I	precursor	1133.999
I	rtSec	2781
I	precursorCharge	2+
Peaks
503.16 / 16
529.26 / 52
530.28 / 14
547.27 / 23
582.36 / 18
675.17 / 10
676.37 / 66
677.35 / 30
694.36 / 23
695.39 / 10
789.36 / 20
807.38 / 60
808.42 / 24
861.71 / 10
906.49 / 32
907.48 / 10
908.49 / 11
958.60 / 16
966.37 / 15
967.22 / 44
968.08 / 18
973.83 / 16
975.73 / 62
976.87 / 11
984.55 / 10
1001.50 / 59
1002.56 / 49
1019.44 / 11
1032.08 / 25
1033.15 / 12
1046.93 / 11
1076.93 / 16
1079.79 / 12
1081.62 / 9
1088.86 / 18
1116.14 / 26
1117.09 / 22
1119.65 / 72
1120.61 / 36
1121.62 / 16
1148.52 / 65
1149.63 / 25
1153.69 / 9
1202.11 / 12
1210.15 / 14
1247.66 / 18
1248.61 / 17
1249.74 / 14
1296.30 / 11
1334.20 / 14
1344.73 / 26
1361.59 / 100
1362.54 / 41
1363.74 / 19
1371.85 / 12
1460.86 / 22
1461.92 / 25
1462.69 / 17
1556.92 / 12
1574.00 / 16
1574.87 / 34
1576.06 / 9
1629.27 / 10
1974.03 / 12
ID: (+42.01)-C(+57.02)DQTFLVNVFGSC(+57.02)DKC(+57.02)FK (almost certain, 99%)
Mods: acetylation on the N-terminus, carbamidomethylation on C1, carbamidomethylation on C13 and carbamidomethylation on C16 | Bond coverage: 10 of 17 | Taxon: Mus musculus
Explained peaks: [(529.26, "b4-H2O"), (547.27, "b4"), (582.36, "y4"), (676.37, "b5-H2O"), (694.36, "b5"), (695.39, "b5 isotope"), (789.36, "b6-H2O"), (807.38, "b6"), (808.42, "b6 isotope"), (906.49, "b7"), (907.48, "b7 isotope"), (975.73, "y16^2+"), (984.55, "y8-NH3"), (1001.50, "y8"), (1119.65, "b9"), (1120.61, "b9 isotope"), (1148.52, "y9"), (1149.63, "y9 isotope"), (1247.66, "y10"), (1344.73, "y11-NH3"), (1361.59, "y11"), (1362.54, "y11 isotope"), (1460.86, "y12"), (1974.03, "b16")]

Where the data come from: The sample comes from Mus musculus. The study asks which retinal proteins change with elevated intraocular pressure in the magnetic microbead mouse model of glaucoma, with sex as a biological variable. Retinas from male and female ocular hypertensive and normotensive mice (n=4 per group) were analysed by label-free shotgun proteomics, with duplicate injections. Proteins were subjected to digestion with trypsin. Spectra from LTQ Orbitrap Velos. MS2 resolution: low (0.5 m/z tolerance).